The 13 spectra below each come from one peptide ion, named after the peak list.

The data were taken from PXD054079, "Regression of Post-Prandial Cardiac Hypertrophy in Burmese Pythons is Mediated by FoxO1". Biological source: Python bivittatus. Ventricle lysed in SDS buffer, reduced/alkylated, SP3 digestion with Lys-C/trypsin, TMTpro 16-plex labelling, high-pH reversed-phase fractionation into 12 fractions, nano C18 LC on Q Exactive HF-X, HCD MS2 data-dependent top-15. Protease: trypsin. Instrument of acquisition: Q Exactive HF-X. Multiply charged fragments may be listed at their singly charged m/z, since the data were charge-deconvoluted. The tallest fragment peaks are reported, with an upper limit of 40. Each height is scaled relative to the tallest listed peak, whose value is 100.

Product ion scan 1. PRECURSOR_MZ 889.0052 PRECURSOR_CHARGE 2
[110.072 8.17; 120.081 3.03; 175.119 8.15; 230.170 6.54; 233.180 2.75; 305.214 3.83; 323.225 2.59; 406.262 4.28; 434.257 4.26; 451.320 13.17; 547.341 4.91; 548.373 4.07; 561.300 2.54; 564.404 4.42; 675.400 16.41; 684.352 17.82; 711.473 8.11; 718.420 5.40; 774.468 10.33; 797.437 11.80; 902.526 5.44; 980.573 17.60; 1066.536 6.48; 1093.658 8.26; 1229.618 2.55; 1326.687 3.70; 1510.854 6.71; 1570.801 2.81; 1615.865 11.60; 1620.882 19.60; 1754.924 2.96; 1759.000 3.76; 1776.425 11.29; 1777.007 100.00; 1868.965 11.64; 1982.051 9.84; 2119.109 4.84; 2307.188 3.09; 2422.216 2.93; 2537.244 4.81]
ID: (+304.21)-TYDLPGDFLK(+304.21) (99%)
Modified residues: a TMTpro tag on the N-terminus and a TMTpro tag on K10 | Precursor error: +0.2 ppm | Bonds covered: 6 of 9
What each peak is: 120.081 is imm F; 305.214 is cleaved tag; 406.262 is b1; 451.320 is y1; 564.404 is y2; 684.352 is b3; 711.473 is y3; 797.437 is b4; 980.573 is y6; 1066.536 is b7; 1093.658 is y7; 1326.687 is b9; 1777.007 is precursor

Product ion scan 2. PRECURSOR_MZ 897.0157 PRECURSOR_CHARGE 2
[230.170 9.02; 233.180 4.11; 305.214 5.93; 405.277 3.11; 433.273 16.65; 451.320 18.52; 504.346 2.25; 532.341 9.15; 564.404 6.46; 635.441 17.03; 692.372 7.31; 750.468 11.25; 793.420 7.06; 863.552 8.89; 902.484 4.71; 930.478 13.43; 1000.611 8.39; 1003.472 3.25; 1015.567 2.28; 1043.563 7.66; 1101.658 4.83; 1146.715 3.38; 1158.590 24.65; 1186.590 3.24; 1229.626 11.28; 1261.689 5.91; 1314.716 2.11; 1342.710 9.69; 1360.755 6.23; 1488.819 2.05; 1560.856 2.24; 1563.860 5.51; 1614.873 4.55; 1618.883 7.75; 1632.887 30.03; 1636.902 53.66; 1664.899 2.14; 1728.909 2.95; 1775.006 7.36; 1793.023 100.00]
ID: (+304.21)-QVC(+57.02)THLDALK(+304.21) (99%)
Modified residues: a TMTpro tag on the N-terminus, carbamidomethylation on C3 and a TMTpro tag on K10 | Precursor error: +0.3 ppm | Bonds covered: 9 of 9
What each peak is: 305.214 is cleaved tag; 405.277 is a1; 433.273 is b1; 451.320 is y1; 504.346 is a2; 532.341 is b2; 564.404 is y2; 635.441 is y3; 692.372 is b3; 750.468 is y4; 793.420 is b4; 863.552 is y5; 902.484 is a5; 930.478 is b5; 1000.611 is y6; 1015.567 is a6; 1043.563 is b6; 1101.658 is y7; 1158.590 is b7; 1229.626 is b8; 1261.689 is y8; 1314.716 is a9; 1342.710 is b9; 1360.755 is y9; 1793.023 is precursor

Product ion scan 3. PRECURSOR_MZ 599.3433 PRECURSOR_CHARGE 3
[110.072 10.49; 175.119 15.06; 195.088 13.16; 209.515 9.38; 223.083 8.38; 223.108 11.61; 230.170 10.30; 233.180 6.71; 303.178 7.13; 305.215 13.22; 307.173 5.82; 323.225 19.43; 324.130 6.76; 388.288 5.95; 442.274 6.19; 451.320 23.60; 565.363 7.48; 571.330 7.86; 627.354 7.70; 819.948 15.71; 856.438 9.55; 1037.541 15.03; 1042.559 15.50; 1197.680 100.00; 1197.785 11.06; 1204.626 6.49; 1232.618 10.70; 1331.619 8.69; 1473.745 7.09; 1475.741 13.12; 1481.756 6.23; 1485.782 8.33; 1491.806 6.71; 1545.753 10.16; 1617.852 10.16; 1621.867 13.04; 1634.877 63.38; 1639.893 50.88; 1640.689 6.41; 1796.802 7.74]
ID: (+304.21)-ERQEEQQLK(+304.21) (90%)
Modified residues: a TMTpro tag on the N-terminus and a TMTpro tag on K9 | Precursor error: -0.2 ppm | Bonds covered: 2 of 8
What each peak is: 305.215 is cleaved tag; 451.320 is y1; 1204.626 is a7; 1232.618 is b7

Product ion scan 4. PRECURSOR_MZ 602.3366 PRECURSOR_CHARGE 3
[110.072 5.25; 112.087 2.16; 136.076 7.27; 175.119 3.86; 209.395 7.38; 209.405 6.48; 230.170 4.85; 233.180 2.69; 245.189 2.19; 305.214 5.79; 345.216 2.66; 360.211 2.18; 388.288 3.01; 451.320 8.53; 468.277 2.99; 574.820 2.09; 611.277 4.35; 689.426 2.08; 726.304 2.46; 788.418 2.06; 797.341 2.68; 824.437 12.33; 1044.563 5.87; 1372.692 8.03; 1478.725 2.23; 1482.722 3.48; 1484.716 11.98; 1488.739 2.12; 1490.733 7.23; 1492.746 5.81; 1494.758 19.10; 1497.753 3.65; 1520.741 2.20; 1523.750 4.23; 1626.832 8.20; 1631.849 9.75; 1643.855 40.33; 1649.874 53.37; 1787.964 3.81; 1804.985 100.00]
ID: (+304.21)-YHRPEETHK(+304.21) (90%)
Modified residues: a TMTpro tag on the N-terminus and a TMTpro tag on K9 | Precursor error: +0.1 ppm | Bonds covered: 4 of 8
What each peak is: 110.072 is imm H; 112.087 is imm R-17; 136.076 is imm Y; 305.214 is cleaved tag; 345.216 is y3^2; 451.320 is y1; 468.277 is b1; 689.426 is y3; 1044.563 is y6; 1804.985 is precursor

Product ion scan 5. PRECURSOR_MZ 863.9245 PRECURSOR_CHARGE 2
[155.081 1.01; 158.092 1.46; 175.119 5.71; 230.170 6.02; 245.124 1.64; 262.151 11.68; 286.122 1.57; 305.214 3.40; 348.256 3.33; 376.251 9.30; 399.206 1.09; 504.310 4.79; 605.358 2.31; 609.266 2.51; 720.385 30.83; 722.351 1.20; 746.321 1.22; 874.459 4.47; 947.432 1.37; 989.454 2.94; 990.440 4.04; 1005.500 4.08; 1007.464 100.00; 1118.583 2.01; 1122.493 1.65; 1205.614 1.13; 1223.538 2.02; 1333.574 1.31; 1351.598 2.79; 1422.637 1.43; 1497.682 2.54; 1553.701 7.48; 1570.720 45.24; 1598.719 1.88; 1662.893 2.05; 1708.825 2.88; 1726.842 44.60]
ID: (+304.21)-AQTDPGMISMESR (99%)
Modified residues: a TMTpro tag on the N-terminus | Precursor error: -0.3 ppm | Bonds covered: 10 of 12
What each peak is: 155.081 is PG internal; 158.092 is y1-17; 175.119 is y1; 245.124 is y2-17; 262.151 is y2; 286.122 is PGM internal; 305.214 is cleaved tag; 348.256 is a1; 376.251 is b1; 399.206 is PGMI internal; 504.310 is b2; 605.358 is b3; 609.266 is y5; 720.385 is b4; 722.351 is y6; 874.459 is b6; 989.454 is y9-18; 990.440 is y9-17; 1005.500 is b7; 1007.464 is y9; 1118.583 is b8; 1122.493 is y10; 1205.614 is b9; 1223.538 is y11; 1351.598 is y12; 1726.842 is precursor

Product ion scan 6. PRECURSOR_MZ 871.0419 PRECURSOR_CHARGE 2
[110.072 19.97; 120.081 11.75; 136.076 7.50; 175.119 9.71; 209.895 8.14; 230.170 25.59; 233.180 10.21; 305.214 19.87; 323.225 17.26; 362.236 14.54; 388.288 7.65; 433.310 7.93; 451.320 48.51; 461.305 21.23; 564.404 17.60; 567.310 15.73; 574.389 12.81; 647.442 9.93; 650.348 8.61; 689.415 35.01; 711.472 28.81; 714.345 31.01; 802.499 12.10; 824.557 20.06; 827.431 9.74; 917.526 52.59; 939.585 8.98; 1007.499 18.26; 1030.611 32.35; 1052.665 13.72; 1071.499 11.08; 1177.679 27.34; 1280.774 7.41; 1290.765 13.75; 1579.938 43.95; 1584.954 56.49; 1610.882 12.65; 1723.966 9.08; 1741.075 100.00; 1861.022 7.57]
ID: (+304.21)-GVIDLDIFLK(+304.21) (99%)
Modified residues: a TMTpro tag on the N-terminus and a TMTpro tag on K10 | Precursor error: +0.6 ppm | Bonds covered: 9 of 9
What each peak is: 120.081 is imm F; 305.214 is cleaved tag; 362.236 is b1; 433.310 is a2; 451.320 is y1; 461.305 is b2; 564.404 is y2; 574.389 is b3; 689.415 is b4; 711.472 is y3; 802.499 is b5; 824.557 is y4; 917.526 is b6; 939.585 is y5; 1030.611 is b7; 1052.665 is y6; 1177.679 is b8; 1280.774 is y8; 1290.765 is b9; 1741.075 is precursor

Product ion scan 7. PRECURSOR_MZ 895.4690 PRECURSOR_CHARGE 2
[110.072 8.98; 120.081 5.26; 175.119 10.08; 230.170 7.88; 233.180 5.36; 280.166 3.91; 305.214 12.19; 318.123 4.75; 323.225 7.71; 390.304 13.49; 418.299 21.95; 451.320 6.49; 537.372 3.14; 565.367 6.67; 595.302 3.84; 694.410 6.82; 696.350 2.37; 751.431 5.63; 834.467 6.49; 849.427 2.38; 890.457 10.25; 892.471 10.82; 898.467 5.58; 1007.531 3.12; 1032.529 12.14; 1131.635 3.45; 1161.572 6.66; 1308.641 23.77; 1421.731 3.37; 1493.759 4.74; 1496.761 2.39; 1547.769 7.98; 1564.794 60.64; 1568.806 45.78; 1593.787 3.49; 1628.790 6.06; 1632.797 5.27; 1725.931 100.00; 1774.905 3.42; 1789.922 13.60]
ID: (+304.21)-IFEGM(+15.99)PVTFIC(+57.02)R (99%)
Modified residues: a TMTpro tag on the N-terminus, oxidation on M5 and carbamidomethylation on C11 | Precursor error: +0.4 ppm | Bonds covered: 8 of 11
What each peak is: 120.081 is imm F; 175.119 is y1; 305.214 is cleaved tag; 318.123 is y2-17; 390.304 is a1; 418.299 is b1; 537.372 is a2; 565.367 is b2; 595.302 is y4; 694.410 is b3; 696.350 is y5; 751.431 is b4; 834.467 is b5-64; 892.471 is y7; 898.467 is b5; 1032.529 is y9-64; 1131.635 is b8-64; 1161.572 is y10-64; 1308.641 is y11-64; 1789.922 is precursor

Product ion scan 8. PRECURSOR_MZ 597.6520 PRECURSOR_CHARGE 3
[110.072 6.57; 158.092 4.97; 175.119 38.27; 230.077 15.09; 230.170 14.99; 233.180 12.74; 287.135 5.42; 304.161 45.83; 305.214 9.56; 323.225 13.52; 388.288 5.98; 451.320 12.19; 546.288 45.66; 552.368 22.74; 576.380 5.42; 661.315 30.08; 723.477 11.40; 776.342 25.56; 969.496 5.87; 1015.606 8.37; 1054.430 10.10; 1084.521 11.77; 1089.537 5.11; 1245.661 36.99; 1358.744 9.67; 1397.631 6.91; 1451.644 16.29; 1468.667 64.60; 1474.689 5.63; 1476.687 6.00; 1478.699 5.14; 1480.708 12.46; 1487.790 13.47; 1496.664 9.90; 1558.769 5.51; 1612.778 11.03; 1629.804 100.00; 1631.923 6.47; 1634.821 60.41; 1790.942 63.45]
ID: (+304.21)-K(+304.21)YDDDLEER (99%)
Modified residues: a TMTpro tag on the N-terminus and a TMTpro tag on K1 | Precursor error: -0.1 ppm | Bonds covered: 7 of 8
What each peak is: 158.092 is y1-17; 175.119 is y1; 287.135 is y2-17; 304.161 is y2; 305.214 is cleaved tag; 546.288 is y4; 661.315 is y5; 776.342 is y6; 1015.606 is b3; 1054.430 is y8; 1245.661 is b5; 1358.744 is b6; 1487.790 is b7; 1790.942 is precursor

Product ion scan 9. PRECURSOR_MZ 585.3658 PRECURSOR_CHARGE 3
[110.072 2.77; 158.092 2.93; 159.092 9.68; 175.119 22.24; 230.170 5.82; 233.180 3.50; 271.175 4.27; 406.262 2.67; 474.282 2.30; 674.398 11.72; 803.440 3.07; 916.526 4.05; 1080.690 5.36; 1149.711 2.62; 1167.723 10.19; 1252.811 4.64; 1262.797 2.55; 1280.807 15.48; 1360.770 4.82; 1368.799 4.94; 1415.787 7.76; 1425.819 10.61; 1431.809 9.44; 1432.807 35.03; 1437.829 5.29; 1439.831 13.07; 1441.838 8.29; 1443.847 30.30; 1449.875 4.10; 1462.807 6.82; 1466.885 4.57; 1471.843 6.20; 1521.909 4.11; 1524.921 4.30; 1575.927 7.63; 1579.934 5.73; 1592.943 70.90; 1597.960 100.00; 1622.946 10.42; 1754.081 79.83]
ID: (+304.21)-TK(+304.21)LESLWLR (99%)
Modified residues: a TMTpro tag on the N-terminus and a TMTpro tag on K2 | Precursor error: +0.5 ppm | Bonds covered: 8 of 8
What each peak is: 158.092 is y1-17; 159.092 is imm W; 175.119 is y1; 271.175 is y2-17; 406.262 is b1; 474.282 is y3; 674.398 is y5; 803.440 is y6; 916.526 is y7; 1080.690 is b4; 1149.711 is b5-18; 1167.723 is b5; 1252.811 is a6; 1262.797 is b6-18; 1280.807 is b6; 1466.885 is b7; 1754.081 is precursor

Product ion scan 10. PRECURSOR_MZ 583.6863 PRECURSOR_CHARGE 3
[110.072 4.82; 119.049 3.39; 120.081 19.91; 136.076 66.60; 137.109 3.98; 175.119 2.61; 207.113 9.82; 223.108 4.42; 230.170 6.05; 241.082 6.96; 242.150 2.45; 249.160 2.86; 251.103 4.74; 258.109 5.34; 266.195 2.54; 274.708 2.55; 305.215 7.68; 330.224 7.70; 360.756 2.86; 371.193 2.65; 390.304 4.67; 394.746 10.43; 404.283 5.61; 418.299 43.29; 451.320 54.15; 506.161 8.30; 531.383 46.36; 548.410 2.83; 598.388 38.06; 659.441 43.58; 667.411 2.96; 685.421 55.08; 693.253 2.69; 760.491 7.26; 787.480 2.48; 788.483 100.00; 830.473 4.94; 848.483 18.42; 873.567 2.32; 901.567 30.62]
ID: (+304.21)-LLQELYSFK(+304.21) (99%)
Modified residues: a TMTpro tag on the N-terminus and a TMTpro tag on K9 | Precursor error: +0.1 ppm | Bonds covered: 8 of 8
What each peak is: 120.081 is imm F; 136.076 is imm Y; 223.108 is YS-28 internal; 242.150 is LQ internal; 251.103 is YS internal; 258.109 is QE internal; 305.215 is cleaved tag; 371.193 is LQE internal; 390.304 is a1; 418.299 is b1; 451.320 is y1; 531.383 is b2; 598.388 is y2; 659.441 is b3; 667.411 is y3-18; 685.421 is y3; 760.491 is a4; 788.483 is b4; 830.473 is y4-18; 848.483 is y4; 873.567 is a5; 901.567 is b5

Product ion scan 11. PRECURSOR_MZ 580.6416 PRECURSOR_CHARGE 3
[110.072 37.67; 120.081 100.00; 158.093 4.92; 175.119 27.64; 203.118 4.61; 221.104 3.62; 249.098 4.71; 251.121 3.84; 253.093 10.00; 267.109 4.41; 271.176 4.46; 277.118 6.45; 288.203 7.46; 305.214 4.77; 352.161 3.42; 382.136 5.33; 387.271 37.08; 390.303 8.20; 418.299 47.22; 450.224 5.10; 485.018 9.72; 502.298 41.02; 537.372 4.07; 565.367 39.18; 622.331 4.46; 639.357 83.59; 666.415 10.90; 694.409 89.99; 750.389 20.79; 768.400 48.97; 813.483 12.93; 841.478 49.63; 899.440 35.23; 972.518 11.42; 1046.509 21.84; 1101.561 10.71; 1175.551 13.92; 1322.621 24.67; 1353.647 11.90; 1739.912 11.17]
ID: (+304.21)-LFEFMEHDVLR (99%)
Modified residues: a TMTpro tag on the N-terminus | Precursor error: -0.4 ppm | Bonds covered: 10 of 10
What each peak is: 110.072 is imm H; 120.081 is imm F; 158.093 is y1-17; 175.119 is y1; 249.098 is EH-18 internal; 253.093 is HD internal; 267.109 is EH internal; 271.176 is y2-17; 277.118 is FE internal; 288.203 is y2; 305.214 is cleaved tag; 352.161 is HDV internal; 382.136 is EHD internal; 387.271 is y3; 390.303 is a1; 418.299 is b1; 450.224 is y7^2; 502.298 is y4; 537.372 is a2; 565.367 is b2; 622.331 is y5-17; 639.357 is y5; 666.415 is a3; 694.409 is b3; 750.389 is y6-18; 768.400 is y6; 813.483 is a4; 841.478 is b4; 899.440 is y7; 972.518 is b5; 1046.509 is y8; 1101.561 is b6; 1175.551 is y9; 1322.621 is y10; 1353.647 is b8; 1739.912 is precursor

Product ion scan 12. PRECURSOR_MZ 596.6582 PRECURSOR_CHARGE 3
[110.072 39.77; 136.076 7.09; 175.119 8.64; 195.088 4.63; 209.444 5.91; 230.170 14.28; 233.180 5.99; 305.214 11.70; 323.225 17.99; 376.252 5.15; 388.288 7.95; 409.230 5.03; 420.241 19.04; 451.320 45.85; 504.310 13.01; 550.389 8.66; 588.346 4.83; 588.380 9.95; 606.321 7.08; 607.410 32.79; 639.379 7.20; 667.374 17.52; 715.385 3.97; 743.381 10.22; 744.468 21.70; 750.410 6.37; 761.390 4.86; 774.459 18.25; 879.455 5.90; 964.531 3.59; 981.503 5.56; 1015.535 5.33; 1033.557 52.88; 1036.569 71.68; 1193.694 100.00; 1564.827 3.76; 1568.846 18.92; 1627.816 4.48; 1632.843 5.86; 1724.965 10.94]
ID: (+304.21)-AGAYM(+15.99)ETHGVK(+304.21) (99%)
Modified residues: a TMTpro tag on the N-terminus, oxidation on M5 and a TMTpro tag on K11 | Precursor error: -0.3 ppm | Bonds covered: 7 of 10
What each peak is: 110.072 is imm H; 136.076 is imm Y; 305.214 is cleaved tag; 376.252 is b1; 451.320 is y1; 504.310 is b3; 550.389 is y2; 607.410 is y3; 639.379 is a4; 667.374 is b4; 744.468 is y4; 750.410 is b5-64; 879.455 is b6-64

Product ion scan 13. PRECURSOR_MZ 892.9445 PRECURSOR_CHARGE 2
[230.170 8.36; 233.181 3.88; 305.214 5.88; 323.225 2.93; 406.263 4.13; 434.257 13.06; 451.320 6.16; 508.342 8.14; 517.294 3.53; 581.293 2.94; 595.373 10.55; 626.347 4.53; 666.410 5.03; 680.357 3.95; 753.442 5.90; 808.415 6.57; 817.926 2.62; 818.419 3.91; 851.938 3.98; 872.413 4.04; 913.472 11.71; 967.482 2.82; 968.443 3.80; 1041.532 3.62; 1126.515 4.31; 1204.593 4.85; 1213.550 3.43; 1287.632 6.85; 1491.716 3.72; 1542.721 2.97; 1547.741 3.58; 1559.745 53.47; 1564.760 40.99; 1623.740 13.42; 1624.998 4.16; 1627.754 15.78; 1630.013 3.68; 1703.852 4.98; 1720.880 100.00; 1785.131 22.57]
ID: (+304.21)-EM(+15.99)YQC(+57.02)SASGK(+304.21) (99%)
Modified residues: a TMTpro tag on the N-terminus, oxidation on M2, carbamidomethylation on C5 and a TMTpro tag on K10 | Precursor error: +0.8 ppm | Bonds covered: 9 of 9
What each peak is: 305.214 is cleaved tag; 406.263 is a1; 434.257 is b1; 451.320 is y1; 508.342 is y2; 517.294 is b2-64; 581.293 is b2; 595.373 is y3; 666.410 is y4; 680.357 is b3-64; 753.442 is y5; 808.415 is b4-64; 872.413 is b4; 913.472 is y6; 968.443 is b5-64; 1041.532 is y7; 1126.515 is b7-64; 1204.593 is y8; 1213.550 is b8-64; 1287.632 is y9-64